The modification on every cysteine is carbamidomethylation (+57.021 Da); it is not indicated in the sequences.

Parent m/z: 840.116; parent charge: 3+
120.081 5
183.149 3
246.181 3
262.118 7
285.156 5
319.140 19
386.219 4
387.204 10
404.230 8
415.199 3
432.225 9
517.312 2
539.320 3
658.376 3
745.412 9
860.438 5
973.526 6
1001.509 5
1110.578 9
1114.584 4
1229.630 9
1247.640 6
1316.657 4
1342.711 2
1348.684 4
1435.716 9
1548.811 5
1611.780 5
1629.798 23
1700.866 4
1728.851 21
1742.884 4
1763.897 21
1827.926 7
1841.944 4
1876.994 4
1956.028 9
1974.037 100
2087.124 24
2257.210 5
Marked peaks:
* 246.181 = y2
* 658.376 = y6
* 745.412 = y7
* 860.438 = y8
* 973.526 = y9
* 1110.578 = y10
* 1247.640 = y11
* 1348.684 = y12
* 1435.716 = y13
* 1548.811 = y14
* 1763.897 = y16
* 1876.994 = y17
* 1974.037 = y18
* 2087.124 = y19
* 2257.210 = y21
* 262.118 = b2
* 319.140 = b3
* 432.225 = b4
* 1229.630 = y11-H2O
* 1956.028 = y18-H2O
* 415.199 = b4-NH3
* 404.230 = a4
* 285.156 = internal NGI
* 539.320 = internal PISQL
* 120.081 = immonium F
Assignment: FNGIIPISQLSTHHIDSPSEVVK
Reliability: confident
Molecular formula: C113H180N30O35; Calculated monoisotopic mass: 2517.3227 Da; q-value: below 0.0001; Protein: Small ribosomal subunit protein bS1 (rpsA, Q99U14); Location: 40-62; Neutral mass: 2517.326 Da

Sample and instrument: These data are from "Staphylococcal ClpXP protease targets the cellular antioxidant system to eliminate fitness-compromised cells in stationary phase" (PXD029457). Sample organism: Staphylococcus aureus. The proteins were cleaved with trypsin. Spectrometer: Orbitrap Fusion Lumos.